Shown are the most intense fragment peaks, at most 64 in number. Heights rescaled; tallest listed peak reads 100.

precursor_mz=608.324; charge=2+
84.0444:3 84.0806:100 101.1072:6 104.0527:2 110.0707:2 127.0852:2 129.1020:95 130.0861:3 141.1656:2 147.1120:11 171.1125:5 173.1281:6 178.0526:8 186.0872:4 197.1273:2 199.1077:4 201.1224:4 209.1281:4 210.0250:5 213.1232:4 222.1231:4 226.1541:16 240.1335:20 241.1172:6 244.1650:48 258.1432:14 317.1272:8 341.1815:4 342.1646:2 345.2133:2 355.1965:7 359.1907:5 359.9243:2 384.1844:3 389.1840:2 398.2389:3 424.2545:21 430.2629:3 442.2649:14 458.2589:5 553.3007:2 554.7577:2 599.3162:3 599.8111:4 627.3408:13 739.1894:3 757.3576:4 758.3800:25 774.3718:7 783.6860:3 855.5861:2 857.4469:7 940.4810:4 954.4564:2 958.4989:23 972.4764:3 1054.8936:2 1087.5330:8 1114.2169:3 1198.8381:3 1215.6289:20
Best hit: KETVMGQPTPK
Match probability: 99%
Runners-up: nothing close
Molecular formula: C52H90N14O17S
Calculated monoisotopic mass: 1214.6329 Da
Share of listed intensity explained: 89%
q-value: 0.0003
Residues the ladder does not order: G6-Q7
Peak identities:
147.1120: y1 +K
244.1650: y2 +P
345.2133: y3 +T
442.2649: y4 +P
627.3408: y6 +GQ
758.3800: y7 +M
857.4469: y8 +V
958.4989: y9 +T
1087.5330: y10 +E
258.1432: b2 +KE
359.1907: b3 +T
458.2589: b4 +V
774.3718: b7 +MGQ
972.4764: b9 +PT
129.1020: y1-H2O
130.0861: y1-NH3
226.1541: y2-H2O
424.2545: y4-H2O
553.3007: y5-NH3
940.4810: y9-H2O
240.1335: b2-H2O
241.1172: b2-NH3
341.1815: b3-H2O
342.1646: b3-NH3
757.3576: b7-NH3
954.4564: b9-H2O
101.1072: a1
430.2629: a4
599.3162: precursor-H2O²⁺
599.8111: precursor-NH3²⁺
1215.6289: precursor
171.1125: internal-PT-CO
173.1281: internal-TV-CO
186.0872: internal-GQ
199.1077: internal-PT
201.1224: internal-TV
317.1272: internal-MGQ
384.1844: internal-GQPT
389.1840: internal-TVMG
84.0444: imm E-H2O
84.0806: imm K-NH3
104.0527: imm M

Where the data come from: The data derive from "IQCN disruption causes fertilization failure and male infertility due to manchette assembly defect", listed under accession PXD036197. Taxonomy: Mus musculus. Experimental condition: strain: C57BL/6J; material: testis; time: 8 weeks of age; extract: calmodulin immunoprecipitation eluate. Proteolytic enzyme: trypsin. Spectra were acquired on Q Exactive HF. Where isotope peaks gave a fragment's charge, it was converted to its singly charged m/z.